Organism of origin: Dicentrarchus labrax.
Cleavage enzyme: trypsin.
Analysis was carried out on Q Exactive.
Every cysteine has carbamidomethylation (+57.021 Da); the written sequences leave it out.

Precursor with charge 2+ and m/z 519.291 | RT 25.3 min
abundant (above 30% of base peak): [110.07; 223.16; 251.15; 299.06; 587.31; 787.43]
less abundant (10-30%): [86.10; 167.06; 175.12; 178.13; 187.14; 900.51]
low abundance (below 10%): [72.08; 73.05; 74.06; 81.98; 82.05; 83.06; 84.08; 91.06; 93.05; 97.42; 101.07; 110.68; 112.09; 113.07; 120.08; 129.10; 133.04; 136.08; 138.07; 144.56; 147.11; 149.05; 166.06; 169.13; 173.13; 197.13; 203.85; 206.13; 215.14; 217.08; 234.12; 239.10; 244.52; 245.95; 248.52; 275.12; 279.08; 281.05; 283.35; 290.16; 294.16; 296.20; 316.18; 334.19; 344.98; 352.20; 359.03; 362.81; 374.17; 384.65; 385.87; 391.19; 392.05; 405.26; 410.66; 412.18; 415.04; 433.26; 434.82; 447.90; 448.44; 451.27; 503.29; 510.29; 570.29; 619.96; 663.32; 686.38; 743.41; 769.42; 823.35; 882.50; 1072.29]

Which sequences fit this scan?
{"HLTVPVSER": 0.99}

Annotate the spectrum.
72.08: V immonium; 74.06: T immonium; 86.10: L/I immonium; 110.07: H immonium; 112.09: R-NH3 immonium; 169.13: int(VP-CO); 175.12: y1; 187.14: int(LT-CO); 197.13: int(VP); 215.14: int(LT); 217.08: int(SE); 223.16: a2; 251.15: b2; 294.16: y5 2+; 296.20: int(VPV); 334.19: b3-H2O; 352.20: b3; 374.17: y3-NH3; 391.19: y3; 433.26: b4-H2O; 451.27: b4; 510.29: p-H2O 2+; 570.29: y5-NH3; 587.31: y5; 686.38: y6; 769.42: y7-H2O; 787.43: y7; 882.50: y8-H2O; 900.51: y8

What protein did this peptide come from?
Serotransferrin (C3TVB1), residues 220 to 228 (other genes whose proteins hold it: 5).